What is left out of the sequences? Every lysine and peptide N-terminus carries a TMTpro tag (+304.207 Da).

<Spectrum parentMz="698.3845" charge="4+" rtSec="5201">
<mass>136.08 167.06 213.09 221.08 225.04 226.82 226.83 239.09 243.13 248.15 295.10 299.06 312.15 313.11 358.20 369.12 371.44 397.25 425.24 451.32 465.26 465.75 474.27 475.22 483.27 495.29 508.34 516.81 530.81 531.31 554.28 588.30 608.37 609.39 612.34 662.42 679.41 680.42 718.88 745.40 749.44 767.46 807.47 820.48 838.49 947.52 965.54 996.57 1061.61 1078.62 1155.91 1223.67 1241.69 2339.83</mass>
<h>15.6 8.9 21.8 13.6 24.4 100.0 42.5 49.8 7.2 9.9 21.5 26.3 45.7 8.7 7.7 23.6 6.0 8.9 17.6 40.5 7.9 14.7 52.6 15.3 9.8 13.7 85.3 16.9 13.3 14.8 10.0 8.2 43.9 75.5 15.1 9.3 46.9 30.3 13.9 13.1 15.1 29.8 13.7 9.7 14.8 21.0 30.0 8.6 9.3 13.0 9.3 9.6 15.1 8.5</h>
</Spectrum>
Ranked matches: {"W[Trp->Kynurenin]LAQGTIYPDVIESAASATGK": 0.90}
Mods: oxidation to kynurenine on W1
Theoretical neutral mass: 2789.5097 Da
Precursor error: -0.3 ppm
Intensity explained: 55%
Bonds covered: 14 of 20
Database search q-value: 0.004
Stretches of unproven order: G5-T6, P9-E13, S14-A15
Peaks accounted for: 136.08 = imm. Y; 213.09 = PD internal; 243.13 = IE internal; 312.15 = PDV internal; 425.24 = PDVI internal; 451.32 = y1; 475.22 = YPDV internal; 495.29 = b1; 508.34 = y2; 554.28 = PDVIE internal; 608.37 = b2; 609.39 = y3; 662.42 = y4-H2O; 679.41 = b3; 680.42 = y4; 749.44 = y5-H2O; 767.46 = y5; 807.47 = b4; 820.48 = y6-H2O; 838.49 = y6; 947.52 = b6-H2O; 965.54 = b6; 996.57 = y8; 1061.61 = b7-NH3; 1078.62 = b7; 1223.67 = b8-H2O; 1241.69 = b8

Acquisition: Digestion of the proteins employed trypsin. The mass spectrometer used for acquisition was Orbitrap Fusion Lumos.